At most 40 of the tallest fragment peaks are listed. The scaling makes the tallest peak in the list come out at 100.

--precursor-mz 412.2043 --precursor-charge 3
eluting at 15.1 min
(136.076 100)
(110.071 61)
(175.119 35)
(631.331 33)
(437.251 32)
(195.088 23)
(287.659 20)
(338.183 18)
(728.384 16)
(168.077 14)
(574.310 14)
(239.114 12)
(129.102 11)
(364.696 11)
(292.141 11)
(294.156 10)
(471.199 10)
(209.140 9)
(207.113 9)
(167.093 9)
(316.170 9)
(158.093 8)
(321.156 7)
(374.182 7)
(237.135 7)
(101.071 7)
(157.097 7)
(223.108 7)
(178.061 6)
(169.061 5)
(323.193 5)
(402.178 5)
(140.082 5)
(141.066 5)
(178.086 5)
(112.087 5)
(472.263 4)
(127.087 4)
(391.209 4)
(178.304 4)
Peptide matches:
* QGAYSPGHVYR [99%]
Modifications: none
Calculated mass: 1233.5891 Da
Cleavages seen: 6 of 10
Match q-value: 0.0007
Source protein: beta-N-acetylhexosaminidase (O3P69_016133, A0AAW0SHX7)
Location: 226-236
Protein's organism: Scylla paramamosain
Order not shown by the fragments: Q1-S5
Ion assignments:
175.119: y1 +R
338.183: y2 +Y
437.251: y3 +V
574.310: y4 +H
287.659: y4++
631.331: y5 +G
316.170: y5++
728.384: y6 +P
364.696: y6++
321.156: y2-NH3
168.077: b2-H2O
169.061: b2-NH3
239.114: b3-H2O
402.178: b4-H2O
101.071: a1
158.093: a2
167.093: internal-GH-CO
195.088: internal-GH
209.140: internal-HV-CO
237.135: internal-HV
292.141: internal-PGH
294.156: internal-GHV
391.209: internal-PGHV
110.071: imm(H)
112.087: imm(R-NH3)
136.076: imm(Y)

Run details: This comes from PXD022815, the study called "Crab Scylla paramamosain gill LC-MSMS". Organism(s): Scylla paramamosain. Proteolysis was carried out with trypsin. Mass spectrometer: Orbitrap Fusion Lumos. Fragmentation method: HCD.